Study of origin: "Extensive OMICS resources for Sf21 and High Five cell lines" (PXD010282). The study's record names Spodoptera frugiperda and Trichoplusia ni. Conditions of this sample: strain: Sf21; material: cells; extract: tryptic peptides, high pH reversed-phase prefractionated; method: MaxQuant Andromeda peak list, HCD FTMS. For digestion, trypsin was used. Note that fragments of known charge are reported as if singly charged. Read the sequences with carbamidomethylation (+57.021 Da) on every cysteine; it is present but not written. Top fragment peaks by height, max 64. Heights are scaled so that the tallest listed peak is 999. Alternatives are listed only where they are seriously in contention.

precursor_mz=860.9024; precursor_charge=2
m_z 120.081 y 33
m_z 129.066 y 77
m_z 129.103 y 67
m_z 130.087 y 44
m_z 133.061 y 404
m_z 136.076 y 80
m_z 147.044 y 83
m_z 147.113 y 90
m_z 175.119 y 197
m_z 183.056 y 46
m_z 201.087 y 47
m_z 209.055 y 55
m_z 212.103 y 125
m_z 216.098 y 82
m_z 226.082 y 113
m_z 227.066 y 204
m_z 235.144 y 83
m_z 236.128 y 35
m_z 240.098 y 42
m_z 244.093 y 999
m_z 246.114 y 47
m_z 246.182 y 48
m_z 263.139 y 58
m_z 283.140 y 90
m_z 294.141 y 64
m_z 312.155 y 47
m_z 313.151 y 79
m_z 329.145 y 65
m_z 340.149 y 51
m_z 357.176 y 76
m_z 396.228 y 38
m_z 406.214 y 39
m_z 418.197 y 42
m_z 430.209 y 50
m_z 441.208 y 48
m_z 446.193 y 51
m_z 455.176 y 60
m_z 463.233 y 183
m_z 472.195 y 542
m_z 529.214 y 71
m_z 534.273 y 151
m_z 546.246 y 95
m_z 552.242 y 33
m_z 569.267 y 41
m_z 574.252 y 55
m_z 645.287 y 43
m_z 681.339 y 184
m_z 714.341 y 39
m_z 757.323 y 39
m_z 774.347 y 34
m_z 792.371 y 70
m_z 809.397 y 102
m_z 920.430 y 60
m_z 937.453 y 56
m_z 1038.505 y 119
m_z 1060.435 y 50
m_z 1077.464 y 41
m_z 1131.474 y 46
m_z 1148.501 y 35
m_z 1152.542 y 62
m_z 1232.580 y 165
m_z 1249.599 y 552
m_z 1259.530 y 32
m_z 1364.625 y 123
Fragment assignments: y1 (147.11), y2 (246.18), y3 (406.21), y4 (463.23), y5 (534.27), y6 (681.34), y7 (809.40), y8 (937.45), y9 (1038.51), y10 (1152.54), y11 (1249.60), y12 (1364.63), b2 (244.09), b3 (357.18), y1-18 (129.10), y1-17 (130.09), y7-17 (792.37), y8-17 (920.43), y11-17 (1232.58), b2-18 (226.08), b2-17 (227.07), b3-17 (340.15), b4-17 (455.18), a2 (216.10), internal-AG (129.07), internal-PN (212.10), internal-PNT (313.15), internal-PNTQ (441.21), internal-PNTQQ (569.27), immonium F (120.08)
Best match: DQIDPNTQQFAGCVK 0.99
Mods: only the fixed ones
Theoretical neutral mass: 1719.7886 Da
Precursor error: +0.9 ppm
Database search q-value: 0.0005
From protein: SFRICE_014833 (LOC118264576, A0A2H1VQ05)
Position in protein: 49-63
Species: Spodoptera frugiperda